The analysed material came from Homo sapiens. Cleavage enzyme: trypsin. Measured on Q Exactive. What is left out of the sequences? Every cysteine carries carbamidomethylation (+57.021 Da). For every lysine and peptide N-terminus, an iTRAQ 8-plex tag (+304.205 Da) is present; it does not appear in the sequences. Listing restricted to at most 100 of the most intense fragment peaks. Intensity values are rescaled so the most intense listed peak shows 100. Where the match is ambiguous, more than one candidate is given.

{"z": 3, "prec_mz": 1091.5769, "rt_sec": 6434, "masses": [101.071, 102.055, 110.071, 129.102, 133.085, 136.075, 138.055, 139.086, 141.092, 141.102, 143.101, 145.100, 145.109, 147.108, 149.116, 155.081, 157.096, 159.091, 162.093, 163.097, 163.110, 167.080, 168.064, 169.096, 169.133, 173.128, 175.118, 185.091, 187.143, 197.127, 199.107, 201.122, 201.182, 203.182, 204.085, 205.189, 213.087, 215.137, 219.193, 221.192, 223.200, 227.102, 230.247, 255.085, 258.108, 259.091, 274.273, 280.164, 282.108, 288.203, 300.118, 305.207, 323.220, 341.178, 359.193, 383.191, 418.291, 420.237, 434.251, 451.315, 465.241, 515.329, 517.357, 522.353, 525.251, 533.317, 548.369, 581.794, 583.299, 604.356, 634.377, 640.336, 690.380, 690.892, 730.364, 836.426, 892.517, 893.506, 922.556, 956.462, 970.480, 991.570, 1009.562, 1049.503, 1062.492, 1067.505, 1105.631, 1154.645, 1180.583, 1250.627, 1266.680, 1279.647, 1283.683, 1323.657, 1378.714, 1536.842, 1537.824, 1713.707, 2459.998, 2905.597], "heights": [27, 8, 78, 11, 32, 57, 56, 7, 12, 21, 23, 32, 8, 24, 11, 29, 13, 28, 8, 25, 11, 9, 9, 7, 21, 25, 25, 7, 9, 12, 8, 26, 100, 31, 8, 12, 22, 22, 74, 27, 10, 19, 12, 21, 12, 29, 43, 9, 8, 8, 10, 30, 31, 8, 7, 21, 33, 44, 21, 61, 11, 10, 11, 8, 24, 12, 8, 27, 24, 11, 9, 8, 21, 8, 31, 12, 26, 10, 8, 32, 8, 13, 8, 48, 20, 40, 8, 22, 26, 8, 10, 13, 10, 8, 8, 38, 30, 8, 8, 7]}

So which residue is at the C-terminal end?
Arginine [R].

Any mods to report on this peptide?
None.

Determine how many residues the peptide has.
Residue count: 28.

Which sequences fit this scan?
EVTSDSGSIVVSGLTPGVEYVYTIQVLR
P(correct): 90%
Runners-up: none found

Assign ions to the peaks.
175.118 → y(1)
288.203 → y(2)
515.329 → y(4)
892.517 → y(7)
991.570 → y(8)
1154.645 → y(9)
1283.683 → y(10)
1536.842 → y(13)
434.251 → b(1)
533.317 → b(2)
634.377 → b(3)
836.426 → b(5)
1067.505 → b(8)
1180.583 → b(9)
1279.647 → b(10)
1378.714 → b(11)
1266.680 → y(10)-NH3
1049.503 → b(8)-H2O
101.071 → imm. Q
102.055 → imm. E
136.075 → imm. Y

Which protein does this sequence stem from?
Fibronectin (FN1, P02751), residues 1130 to 1157.

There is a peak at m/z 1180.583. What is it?
At m/z 1180.583 the ion is b(9), which denotes the first 9 residues (EVTSDSGSI), charge 1+.

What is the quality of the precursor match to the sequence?
The m/z should be 1091.5904 in theory, so the error is -12.4 ppm.